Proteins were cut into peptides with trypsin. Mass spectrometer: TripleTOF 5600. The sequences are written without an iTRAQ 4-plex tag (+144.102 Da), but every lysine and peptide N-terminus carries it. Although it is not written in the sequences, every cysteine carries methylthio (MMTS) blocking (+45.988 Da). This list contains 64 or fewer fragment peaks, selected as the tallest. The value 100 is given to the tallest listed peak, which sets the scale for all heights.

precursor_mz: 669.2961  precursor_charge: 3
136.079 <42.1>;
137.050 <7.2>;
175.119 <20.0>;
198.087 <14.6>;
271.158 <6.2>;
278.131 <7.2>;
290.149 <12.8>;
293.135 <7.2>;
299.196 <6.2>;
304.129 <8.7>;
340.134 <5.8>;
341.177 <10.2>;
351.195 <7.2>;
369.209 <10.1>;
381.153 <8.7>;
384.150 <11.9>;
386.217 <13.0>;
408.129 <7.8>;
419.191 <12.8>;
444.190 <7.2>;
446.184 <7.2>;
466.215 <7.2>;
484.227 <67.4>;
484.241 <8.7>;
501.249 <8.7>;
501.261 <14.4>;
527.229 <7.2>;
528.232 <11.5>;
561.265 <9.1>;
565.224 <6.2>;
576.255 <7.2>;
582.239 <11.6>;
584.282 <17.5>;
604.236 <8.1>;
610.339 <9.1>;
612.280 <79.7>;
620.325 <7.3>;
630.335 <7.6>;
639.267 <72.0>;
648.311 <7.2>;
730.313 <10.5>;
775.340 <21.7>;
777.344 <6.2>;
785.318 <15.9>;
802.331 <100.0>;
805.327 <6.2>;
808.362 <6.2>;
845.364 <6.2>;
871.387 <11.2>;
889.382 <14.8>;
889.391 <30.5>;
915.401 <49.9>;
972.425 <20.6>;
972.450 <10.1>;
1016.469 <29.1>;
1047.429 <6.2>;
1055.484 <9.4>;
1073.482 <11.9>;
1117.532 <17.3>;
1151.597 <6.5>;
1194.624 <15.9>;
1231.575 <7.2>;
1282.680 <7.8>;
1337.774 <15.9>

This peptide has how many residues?
A total of 15 residues.

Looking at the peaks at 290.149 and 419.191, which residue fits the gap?
Observed 129.042, residue mass 129.043, matched to glutamate (E).

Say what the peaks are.
y1 (175.12); y2 (290.15); y3 (419.19); y5 (639.27); y6 (802.33); y8 (1016.47); y9 (1117.53); y10 (1231.58); b3 (484.23); b4 (612.28); b5 (775.34); b6 (889.39); y4-NH3 (565.22); y6-NH3 (785.32); b2-H2O (351.20); b3-H2O (466.22); b6-H2O (871.39); b7-H2O (972.43); b8-H2O (1073.48); internal HDQ (381.15)

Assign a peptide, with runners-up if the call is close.
SHDQYNTTIYGYEDR - 99%